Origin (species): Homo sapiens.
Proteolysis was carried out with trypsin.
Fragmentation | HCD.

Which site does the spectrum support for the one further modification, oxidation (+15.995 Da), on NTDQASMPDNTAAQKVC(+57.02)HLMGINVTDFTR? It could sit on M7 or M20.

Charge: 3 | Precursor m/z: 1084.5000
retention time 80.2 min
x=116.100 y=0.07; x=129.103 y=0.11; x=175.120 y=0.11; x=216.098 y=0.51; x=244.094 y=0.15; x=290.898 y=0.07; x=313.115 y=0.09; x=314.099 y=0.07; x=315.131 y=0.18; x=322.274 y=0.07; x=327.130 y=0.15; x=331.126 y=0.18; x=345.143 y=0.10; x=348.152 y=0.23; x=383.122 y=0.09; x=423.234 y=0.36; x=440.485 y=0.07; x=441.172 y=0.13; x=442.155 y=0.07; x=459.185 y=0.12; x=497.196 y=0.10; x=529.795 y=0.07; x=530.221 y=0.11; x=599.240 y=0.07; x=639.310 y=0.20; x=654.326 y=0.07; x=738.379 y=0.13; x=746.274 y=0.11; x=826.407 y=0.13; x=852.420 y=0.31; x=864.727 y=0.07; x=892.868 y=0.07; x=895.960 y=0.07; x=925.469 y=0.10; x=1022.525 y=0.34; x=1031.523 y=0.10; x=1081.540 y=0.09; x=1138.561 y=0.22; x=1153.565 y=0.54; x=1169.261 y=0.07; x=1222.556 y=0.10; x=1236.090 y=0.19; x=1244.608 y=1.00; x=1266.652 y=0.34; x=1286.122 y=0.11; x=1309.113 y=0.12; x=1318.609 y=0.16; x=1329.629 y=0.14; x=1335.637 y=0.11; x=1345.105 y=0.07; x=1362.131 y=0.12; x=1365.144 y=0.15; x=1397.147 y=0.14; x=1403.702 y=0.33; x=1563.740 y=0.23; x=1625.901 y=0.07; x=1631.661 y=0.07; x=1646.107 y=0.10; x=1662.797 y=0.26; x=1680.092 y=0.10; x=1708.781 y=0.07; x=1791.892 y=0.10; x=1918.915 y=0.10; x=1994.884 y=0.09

The modification must be on M7, not on M20, to fit y10 at 1153.565, y22++ at 1244.608 and y11 at 1266.652. It is on M7, making the peptide NTDQASM(+15.99)PDNTAAQKVC(+57.02)HLMGINVTDFTR.

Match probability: 99%
Peak annotations:
* 175.120 = y1
* 423.234 = y3
* 639.310 = y5
* 738.379 = y6
* 852.420 = y7
* 1022.525 = y9
* 1153.565 = y10
* 1266.652 = y11
* 1403.702 = y12
* 1563.740 = y13
* 1662.797 = y14
* 895.960 = y15++
* 1081.540 = y19++
* 1138.561 = y20++
* 1244.608 = y22++
* 1397.147 = y25++
* 216.098 = b2
* 331.126 = b3
* 459.185 = b4
* 530.221 = b5
* 1236.090 = y22-NH3++
* 1309.113 = y23-H2O++
* 313.115 = b3-H2O
* 314.099 = b3-NH3
* 441.172 = b4-H2O
* 442.155 = b4-NH3
* 599.240 = b6-H2O
* 746.274 = b7-H2O
* 244.094 = DQ internal
* 315.131 = DQA internal
* 327.130 = PDN internal
* 345.143 = TDQ internal